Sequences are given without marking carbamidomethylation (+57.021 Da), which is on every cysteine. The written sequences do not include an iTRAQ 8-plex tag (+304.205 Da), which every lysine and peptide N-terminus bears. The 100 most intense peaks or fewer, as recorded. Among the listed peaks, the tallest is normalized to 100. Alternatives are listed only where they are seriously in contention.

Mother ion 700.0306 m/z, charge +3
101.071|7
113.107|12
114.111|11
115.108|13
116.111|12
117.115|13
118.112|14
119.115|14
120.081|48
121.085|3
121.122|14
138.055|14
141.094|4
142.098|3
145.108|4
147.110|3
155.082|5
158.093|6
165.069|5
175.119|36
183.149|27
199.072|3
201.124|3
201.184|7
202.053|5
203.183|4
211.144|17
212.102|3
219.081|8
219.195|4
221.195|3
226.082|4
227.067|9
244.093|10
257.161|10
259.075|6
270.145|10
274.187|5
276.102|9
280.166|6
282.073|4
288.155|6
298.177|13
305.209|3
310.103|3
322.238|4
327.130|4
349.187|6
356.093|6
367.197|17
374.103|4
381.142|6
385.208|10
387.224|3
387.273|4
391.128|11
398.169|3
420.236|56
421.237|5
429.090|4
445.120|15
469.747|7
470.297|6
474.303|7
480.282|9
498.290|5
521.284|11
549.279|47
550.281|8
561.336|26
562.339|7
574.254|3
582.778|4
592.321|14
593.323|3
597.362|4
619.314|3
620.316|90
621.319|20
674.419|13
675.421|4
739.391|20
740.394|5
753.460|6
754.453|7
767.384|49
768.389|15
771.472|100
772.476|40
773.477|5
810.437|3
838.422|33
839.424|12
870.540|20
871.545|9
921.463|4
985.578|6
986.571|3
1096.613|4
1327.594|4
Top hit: DEAFAM(+15.99)QDVPLSSIVR
Estimated confidence: 0.99
Elemental formula: C84[13C]7H148N23[15N]O30S; Calculated mass: 2097.0719 Da; Bond coverage: 14 of 15; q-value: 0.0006; Source protein: Large ribosomal subunit protein uL11m (Mrpl11, Q5XIE3); Order not fixed by the main ion series: M6-Q7
Peak identities: 101.071 [imm Q], 113.107 [tag reporter], 114.111 [tag reporter], 115.108 [tag reporter], 116.111 [tag reporter], 117.115 [tag reporter], 118.112 [tag reporter], 119.115 [tag reporter], 121.122 [tag reporter], 158.093 [y1-NH3], 175.119 [y1], 183.149 [internal-PL-CO], 201.124 [internal-LS], 211.144 [internal-PL], 219.081 [internal-AM(+15.99)], 244.093 [internal-QD], 257.161 [y2-NH3], 270.145 [internal-LSS-H2O], 274.187 [y2], 276.102 [internal-M(+15.99)Q], 280.166 [internal-PLS-H2O], 288.155 [internal-LSS], 298.177 [internal-PLS], 305.209 [whole tag], 385.208 [internal-PLSS], 387.224 [internal-SSIV], 387.273 [y3], 391.128 [internal-M(+15.99)QD], 420.236 [b1], 421.237 [b1 13C], 474.303 [y4], 498.290 [internal-PLSSI], 521.284 [a2], 549.279 [b2], 550.281 [b2 13C], 561.336 [y5], 562.339 [y5 13C], 592.321 [a3], 593.323 [a3 13C], 597.362 [internal-PLSSIV], 620.316 [b3], 621.319 [b3 13C], 674.419 [y6], 675.421 [y6 13C], 739.391 [a4], 740.394 [a4 13C], 753.460 [y7-H2O], 754.453 [y7-NH3], 767.384 [b4], 768.389 [b4 13C], 771.472 [y7], 772.476 [y7 13C], 773.477 [y7 13C2], 810.437 [a5], 838.422 [b5], 839.424 [b5 13C], 870.540 [y8], 871.545 [y8 13C], 921.463 [b6-CH4SO], 985.578 [y9], 986.571 [y9 13C], 1096.613 [y10-NH3], 1327.594 [b9]

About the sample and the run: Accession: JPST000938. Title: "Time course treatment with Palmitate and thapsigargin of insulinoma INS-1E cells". Sample origin: Rattus rattus. Conditions of this sample: material: INS-1E insulinoma cells; strain: INS-1E. Protein cleavage by trypsin. The measurements used LTQ Orbitrap Velos as the mass spectrometer and HCD for fragmentation.